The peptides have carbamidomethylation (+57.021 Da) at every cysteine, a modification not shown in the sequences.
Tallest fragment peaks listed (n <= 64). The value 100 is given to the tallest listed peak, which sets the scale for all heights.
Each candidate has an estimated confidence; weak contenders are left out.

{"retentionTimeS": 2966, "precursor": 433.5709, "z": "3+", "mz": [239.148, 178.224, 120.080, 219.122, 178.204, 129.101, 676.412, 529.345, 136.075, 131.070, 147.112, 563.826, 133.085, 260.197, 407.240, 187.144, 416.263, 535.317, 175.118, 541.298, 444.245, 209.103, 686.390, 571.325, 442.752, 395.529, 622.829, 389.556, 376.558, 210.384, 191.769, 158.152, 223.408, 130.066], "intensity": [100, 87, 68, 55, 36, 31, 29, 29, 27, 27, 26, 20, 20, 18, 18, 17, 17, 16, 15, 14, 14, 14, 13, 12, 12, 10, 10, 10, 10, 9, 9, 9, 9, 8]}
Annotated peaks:
- y1 +R, 175.118
- y3 +QL, 416.263
- y4 +L, 529.345
- y5 +F, 676.412
- y6++ +H, 407.240
- y8++ +K[GG]A, 563.826
- imm F, 120.080
Rank 1: DGK[GG]AHFLQLR
Confidence: 0.99
Mods: a diglycine remnant of ubiquitin on K3 | Error: +1.3 ppm | Share of listed intensity explained: 24% | Cleavages seen: 6 of 9 | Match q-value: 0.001 | Protein match: Ribosomal oxygenase 2 (RIOX2, Q8IUF8) | Location: 116-125

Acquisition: Origin (species): Homo sapiens. Digestion enzyme: trypsin. Instrument and fragmentation method: Orbitrap Fusion Lumos, HCD.